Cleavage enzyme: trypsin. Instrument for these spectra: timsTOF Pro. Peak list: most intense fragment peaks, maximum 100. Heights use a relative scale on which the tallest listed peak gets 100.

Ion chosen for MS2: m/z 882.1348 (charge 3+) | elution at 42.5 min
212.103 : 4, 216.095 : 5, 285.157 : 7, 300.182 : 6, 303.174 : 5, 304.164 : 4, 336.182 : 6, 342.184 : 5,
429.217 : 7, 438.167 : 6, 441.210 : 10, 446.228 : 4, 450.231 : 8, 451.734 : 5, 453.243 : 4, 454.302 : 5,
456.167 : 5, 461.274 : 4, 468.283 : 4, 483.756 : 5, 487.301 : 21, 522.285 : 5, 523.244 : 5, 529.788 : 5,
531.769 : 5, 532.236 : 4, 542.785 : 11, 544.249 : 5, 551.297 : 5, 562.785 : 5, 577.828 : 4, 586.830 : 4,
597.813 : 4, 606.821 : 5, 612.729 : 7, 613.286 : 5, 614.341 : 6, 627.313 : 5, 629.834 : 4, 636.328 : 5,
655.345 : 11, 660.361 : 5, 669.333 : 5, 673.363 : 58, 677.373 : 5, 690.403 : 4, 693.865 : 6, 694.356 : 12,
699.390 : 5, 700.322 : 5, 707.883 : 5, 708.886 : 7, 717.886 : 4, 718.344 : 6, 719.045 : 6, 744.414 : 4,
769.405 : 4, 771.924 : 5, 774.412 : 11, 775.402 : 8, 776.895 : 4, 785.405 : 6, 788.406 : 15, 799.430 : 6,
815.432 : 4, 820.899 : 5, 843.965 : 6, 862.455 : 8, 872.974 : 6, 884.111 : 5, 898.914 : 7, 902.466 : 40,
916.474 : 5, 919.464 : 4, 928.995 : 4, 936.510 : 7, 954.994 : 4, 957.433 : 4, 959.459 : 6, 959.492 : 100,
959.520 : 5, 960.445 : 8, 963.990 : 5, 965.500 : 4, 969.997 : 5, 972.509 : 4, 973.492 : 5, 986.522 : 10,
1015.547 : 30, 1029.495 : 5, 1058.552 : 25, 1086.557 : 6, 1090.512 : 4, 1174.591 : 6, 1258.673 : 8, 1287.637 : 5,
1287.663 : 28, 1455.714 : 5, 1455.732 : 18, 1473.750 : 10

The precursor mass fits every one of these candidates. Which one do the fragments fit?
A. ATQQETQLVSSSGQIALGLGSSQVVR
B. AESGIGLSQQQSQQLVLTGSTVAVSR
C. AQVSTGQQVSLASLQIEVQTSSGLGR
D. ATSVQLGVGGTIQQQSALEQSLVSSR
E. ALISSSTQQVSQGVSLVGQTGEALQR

E
b and y ions matched: 3 for A, 0 for B, 0 for C, 2 for D and 21 for E.

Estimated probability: 99%
Fragment matches: internal QGV = 285.157; y2 = 303.174; y8^2+ = 451.734; y4 = 487.301; y10^2+ = 529.788; y12^2+ = 629.834; y6-18 = 655.345; b7 = 660.361; y6 = 673.363; y14^2+ = 707.883; y15^2+ = 771.924; y7 = 774.412; b8 = 788.406; y16^2+ = 815.432; y8 = 902.466; b9 = 916.474; y18^2+ = 928.995; y9 = 959.492; b10 = 1015.547; y10 = 1058.552; y12 = 1258.673; b13 = 1287.663; b15-18 = 1455.732; b15 = 1473.750